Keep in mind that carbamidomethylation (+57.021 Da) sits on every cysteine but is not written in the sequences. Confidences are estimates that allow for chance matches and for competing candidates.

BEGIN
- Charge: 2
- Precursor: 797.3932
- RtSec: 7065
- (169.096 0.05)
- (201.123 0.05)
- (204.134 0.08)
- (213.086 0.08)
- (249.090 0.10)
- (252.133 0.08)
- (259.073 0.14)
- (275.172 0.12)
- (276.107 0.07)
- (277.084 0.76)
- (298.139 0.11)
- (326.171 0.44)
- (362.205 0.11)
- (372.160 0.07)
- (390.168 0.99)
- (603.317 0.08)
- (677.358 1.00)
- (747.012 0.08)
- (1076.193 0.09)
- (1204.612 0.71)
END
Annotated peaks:
* 204.134 = y2 +GK
* 275.172 = y3 +A
* 362.205 = y4 +S
* 677.358 = y7 +PAF
* 1204.612 = y12
* 277.084 = b2 +M[Oxidation]E
* 390.168 = b3 +I
* 213.086 = b2-CH4SO
* 259.073 = b2-H2O
* 326.171 = b3-CH4SO
* 372.160 = b3-H2O
* 249.090 = a2
* 169.096 = int(PA)
* 201.123 = int(TV)
Proposed peptide: M[Oxidation]EIPETTVPAFSAGK
Conf.: probable, 90%
Other possibilities: none found
Theoretical neutral mass: 1592.7756 Da | Mass error: -2.4 ppm | Intensity explained: 90% | Bonds covered: 6 of 14 | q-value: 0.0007 | Measured neutral mass: 1592.772 Da

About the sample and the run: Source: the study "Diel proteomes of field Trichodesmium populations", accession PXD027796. Hand-picked colonies rinsed in filtered seawater, collected on 0.2 µm filters and flash frozen; SDS protein extraction, tube-gel trypsin digestion; 4 h C18 nanoLC gradient on a Q Exactive HF, MS1 m/z 380-1280, data-dependent acquisition. Recorded for this sample: organism: Trichodesmium; material: colonies of mixed morphology; setting: open ocean surface, subtropical Atlantic; extract: SDS protein extract, tryptic digest. The digesting enzyme was trypsin. The measurements were made on Q Exactive HF.